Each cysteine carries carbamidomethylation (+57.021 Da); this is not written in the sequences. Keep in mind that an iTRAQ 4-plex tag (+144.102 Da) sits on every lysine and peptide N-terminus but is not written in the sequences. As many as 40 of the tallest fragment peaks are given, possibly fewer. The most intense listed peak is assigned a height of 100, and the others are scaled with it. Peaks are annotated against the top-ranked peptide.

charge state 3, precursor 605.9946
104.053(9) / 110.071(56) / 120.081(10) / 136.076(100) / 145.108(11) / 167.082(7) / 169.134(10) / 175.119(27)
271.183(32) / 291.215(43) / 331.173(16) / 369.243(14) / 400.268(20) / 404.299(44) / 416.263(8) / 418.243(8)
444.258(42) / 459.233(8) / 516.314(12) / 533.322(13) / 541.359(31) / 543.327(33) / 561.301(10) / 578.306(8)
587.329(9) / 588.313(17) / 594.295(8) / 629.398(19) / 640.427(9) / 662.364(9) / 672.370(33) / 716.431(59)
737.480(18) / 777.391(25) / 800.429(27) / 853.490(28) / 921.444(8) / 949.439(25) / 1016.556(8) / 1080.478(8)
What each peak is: y1 +R 175.119, y4 +LVE 516.314, y5 +L 629.398, y6 +S 716.431, y7 +H 853.490, y8 +Y 1016.556, b2 +GE 331.173, b3 +L 444.258, b4 +V 543.327, b5 +E 672.370, b6 +Q 800.429, b9^2 +YHS 594.295, y7-18^2 418.243, a3 416.263, Imm-H 110.071, Imm-Y 136.076, intact tag 145.108
Suggested sequence: GELVEQYHSLLVER, 99%
Monoisotopic mass: 1814.9648 Da; Precursor mass error: -1.6 ppm; Explained intensity: 56%; Neutral mass: 1814.962 Da; Residues the ladder does not order: G1-E2, L11-E13

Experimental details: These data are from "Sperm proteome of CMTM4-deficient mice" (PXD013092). Taxon: Mus musculus. Experimental condition: material: sperm; itraq mix: Cmtm4 knockout and wild type. The protease used was trypsin. Acquisition was done on Q Exactive.